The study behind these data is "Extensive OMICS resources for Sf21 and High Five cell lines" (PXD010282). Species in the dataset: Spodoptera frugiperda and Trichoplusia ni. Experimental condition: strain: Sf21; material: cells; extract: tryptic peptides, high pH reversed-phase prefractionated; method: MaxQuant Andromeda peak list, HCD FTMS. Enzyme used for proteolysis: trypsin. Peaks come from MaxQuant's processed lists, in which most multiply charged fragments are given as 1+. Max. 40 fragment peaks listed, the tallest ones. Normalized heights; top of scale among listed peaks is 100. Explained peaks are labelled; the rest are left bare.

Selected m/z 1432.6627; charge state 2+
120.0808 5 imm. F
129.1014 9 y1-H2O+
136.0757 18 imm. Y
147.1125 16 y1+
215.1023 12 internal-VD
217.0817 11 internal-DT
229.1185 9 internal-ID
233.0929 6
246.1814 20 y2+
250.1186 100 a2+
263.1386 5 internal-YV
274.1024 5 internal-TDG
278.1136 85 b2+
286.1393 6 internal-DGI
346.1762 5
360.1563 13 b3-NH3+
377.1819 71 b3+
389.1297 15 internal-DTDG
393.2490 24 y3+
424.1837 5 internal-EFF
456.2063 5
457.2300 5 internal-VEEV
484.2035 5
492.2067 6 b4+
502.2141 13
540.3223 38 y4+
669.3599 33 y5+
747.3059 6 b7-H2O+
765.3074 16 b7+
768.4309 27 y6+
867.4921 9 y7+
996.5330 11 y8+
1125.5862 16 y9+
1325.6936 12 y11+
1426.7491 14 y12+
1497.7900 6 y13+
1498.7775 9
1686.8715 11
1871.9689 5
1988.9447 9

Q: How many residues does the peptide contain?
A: Peptide length = 26 residues.

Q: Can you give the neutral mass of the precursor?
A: Computed: 2863.311 Da. Method: (m/z − 1.00728) × 2.

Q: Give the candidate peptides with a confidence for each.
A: NYVDTDGIDADSTATTVEEVVEFFVK, 0.90

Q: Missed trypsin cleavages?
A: It has none.

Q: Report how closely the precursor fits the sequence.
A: By calculation the m/z is 1432.6716, which means an error of -6.2 ppm.

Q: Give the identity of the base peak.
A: That peak, m/z 250.1186, is a2+: the first 2 residues (NY), charge 1+, minus CO.